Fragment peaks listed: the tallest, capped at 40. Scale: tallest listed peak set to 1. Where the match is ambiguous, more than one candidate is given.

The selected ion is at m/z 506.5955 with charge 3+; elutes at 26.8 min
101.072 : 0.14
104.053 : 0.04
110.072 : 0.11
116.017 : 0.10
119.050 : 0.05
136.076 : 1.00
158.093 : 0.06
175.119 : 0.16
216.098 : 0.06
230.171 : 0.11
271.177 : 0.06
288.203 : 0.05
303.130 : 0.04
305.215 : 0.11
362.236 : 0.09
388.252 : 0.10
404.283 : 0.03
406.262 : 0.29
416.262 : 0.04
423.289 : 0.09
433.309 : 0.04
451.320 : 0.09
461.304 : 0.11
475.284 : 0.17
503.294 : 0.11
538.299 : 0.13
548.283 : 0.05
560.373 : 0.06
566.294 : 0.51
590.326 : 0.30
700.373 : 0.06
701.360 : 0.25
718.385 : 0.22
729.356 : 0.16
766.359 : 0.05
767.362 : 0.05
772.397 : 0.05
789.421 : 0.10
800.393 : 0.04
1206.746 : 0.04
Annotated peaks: 175.119 -> y1 | 288.203 -> y2 | 416.262 -> y3 | 503.294 -> y4 | 590.326 -> y5 | 718.385 -> y6 | 789.421 -> y7 | 406.262 -> b1 | 566.294 -> b2 | 729.356 -> b3 | 800.393 -> b4 | 158.093 -> y1-NH3 | 271.177 -> y2-NH3 | 700.373 -> y6-H2O | 772.397 -> y7-NH3 | 548.283 -> b2-H2O | 538.299 -> a2 | 701.360 -> a3 | 216.098 -> internal QS | 303.130 -> internal QSS | 101.072 -> imm. Q | 136.076 -> imm. Y | 305.215 -> tag ion
Top candidate: (tmtpro)-TC(cam)YAQSSQIR
Confidence: 99%
Modified residues: a TMTpro tag on the N-terminus and carbamidomethylation on C2
Mass error: +1.2 ppm
Intensity explained: 75%
Cleavages seen: 9 of 9
Order taken from the database: none

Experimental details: The biological material was derived from Arabidopsis thaliana. The enzyme used for digestion was trypsin. Spectra were recorded on Q Exactive HF using HCD fragmentation.